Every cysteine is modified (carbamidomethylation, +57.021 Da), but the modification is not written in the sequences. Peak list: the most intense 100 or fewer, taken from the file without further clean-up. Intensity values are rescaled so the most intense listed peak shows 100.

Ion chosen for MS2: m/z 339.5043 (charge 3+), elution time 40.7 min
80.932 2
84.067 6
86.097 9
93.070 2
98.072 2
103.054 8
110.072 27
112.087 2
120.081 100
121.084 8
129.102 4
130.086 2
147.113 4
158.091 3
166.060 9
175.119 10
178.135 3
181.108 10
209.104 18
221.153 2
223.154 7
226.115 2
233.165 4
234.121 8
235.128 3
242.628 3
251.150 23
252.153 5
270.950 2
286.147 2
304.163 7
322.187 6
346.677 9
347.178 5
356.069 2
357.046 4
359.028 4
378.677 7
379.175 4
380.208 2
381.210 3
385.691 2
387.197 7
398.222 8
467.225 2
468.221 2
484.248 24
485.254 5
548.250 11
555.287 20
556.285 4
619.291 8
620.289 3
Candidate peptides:
  FLHAPM[+15.9949]ER (almost certain, 99%)
Modifications: oxidation on M6
Calculated mass: 1015.4909 Da
Error: +0.1 ppm
Assignments:
m/z 86.097: immonium L/I
m/z 110.072: immonium H
m/z 112.087: immonium R-17
m/z 120.081: immonium F
m/z 121.084: immonium F 13C
m/z 158.091: y1-17
m/z 175.119: y1
m/z 181.108: int HA-28
m/z 209.104: int HA
m/z 223.154: int LH-28
m/z 233.165: a2
m/z 235.128: b4^2
m/z 251.150: int LH
m/z 252.153: int LH 13C
m/z 286.147: y2-18
m/z 304.163: y2
m/z 322.187: int LHA
m/z 346.677: y6-64^2
m/z 347.178: y6-64^2 13C
m/z 378.677: y6^2
m/z 379.175: y6^2 13C
m/z 380.208: b3-18
m/z 387.197: y3-64
m/z 398.222: b3
m/z 484.248: y4-64
m/z 485.254: y4-64 13C
m/z 548.250: y4
m/z 555.287: y5-64
m/z 556.285: y5-64 13C
m/z 619.291: y5
m/z 620.289: y5 13C

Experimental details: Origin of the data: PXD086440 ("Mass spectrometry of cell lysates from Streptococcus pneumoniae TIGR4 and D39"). The study covers Streptococcus pneumoniae TIGR4 and Streptococcus pneumoniae D39. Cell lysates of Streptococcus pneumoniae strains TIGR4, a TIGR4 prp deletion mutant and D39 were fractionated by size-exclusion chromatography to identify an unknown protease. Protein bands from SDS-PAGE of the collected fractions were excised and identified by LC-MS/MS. The sample: strain: TIGR4; genotype: wild type; material: cell lysate; extract: size-exclusion fractions 4-5, >10 kDa, SDS-PAGE band. The protease here was trypsin. Instrument of acquisition: Q Exactive HF.